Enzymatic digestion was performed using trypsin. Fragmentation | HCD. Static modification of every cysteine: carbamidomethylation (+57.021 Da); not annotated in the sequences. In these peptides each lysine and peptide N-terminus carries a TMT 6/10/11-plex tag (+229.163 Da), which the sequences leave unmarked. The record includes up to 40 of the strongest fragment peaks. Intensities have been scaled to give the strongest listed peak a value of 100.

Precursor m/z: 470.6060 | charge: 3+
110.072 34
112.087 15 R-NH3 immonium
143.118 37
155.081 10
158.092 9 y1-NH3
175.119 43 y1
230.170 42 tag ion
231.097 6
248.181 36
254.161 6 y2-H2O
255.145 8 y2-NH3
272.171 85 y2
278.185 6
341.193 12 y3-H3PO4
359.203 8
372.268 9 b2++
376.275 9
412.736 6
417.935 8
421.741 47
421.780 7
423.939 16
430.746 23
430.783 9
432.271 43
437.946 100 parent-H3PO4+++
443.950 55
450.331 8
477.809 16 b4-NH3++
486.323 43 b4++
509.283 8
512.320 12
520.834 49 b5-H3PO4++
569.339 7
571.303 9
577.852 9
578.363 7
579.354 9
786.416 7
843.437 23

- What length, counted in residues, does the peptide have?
  Peptide length = 7 residues.

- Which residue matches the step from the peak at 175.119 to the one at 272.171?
  The separation is 97.052, consistent with proline (P) at residue mass 97.053.

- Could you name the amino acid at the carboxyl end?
  R, arginine.

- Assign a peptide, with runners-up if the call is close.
  KRLDS[Phospho]PR (prob. 98%)

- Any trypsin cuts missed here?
  2: after K1 and R2.

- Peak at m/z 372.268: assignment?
  The annotation at m/z 372.268 is b2++, which stands for the first 2 residues (KR), charge 2+.

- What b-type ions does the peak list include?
  b2 and b4.